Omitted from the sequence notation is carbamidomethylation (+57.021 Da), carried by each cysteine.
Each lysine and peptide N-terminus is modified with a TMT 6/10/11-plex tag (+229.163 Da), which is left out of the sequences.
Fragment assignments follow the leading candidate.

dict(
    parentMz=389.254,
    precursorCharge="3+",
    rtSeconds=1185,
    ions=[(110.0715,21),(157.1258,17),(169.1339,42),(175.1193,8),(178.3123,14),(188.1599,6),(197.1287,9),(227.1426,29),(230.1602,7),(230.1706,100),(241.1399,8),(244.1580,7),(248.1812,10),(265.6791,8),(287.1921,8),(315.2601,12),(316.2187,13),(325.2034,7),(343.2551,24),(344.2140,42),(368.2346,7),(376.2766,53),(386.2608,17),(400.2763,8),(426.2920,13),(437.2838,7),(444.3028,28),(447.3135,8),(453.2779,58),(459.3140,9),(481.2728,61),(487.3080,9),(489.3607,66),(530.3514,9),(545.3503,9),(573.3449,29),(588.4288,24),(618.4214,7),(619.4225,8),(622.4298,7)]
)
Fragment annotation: 110.0715: Imm-H; 169.1339: internal-PV-CO; 197.1287: internal-PV; 230.1706: intact tag; 241.1399: b(3)²⁺; 287.1921: b(1); 316.2187: a(2); 344.2140: b(2); 376.2766: y(1); 453.2779: a(3); 481.2728: b(3); 489.3607: y(2); 588.4288: y(3)
Best candidate: GGHPVLK
Confidence in the match: firm, 99%
Modifications: only the fixed ones; Chemical formula: C48[13C]8H94N12[15N]2O12; Calculated monoisotopic mass: 1164.7385 Da; Bond coverage: 6 of 6; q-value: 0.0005; Precursor neutral mass: 1164.740 Da

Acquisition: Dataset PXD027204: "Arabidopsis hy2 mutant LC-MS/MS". Source species: Arabidopsis thaliana. The sample: strain: Col-4; material: seedlings; genotype: wild type; medium: half-strength Murashige and Skoog, 1% sucrose, agar; fraction: 5. Proteins were proteolysed with trypsin. Data were collected with HCD fragmentation on Orbitrap Fusion Lumos.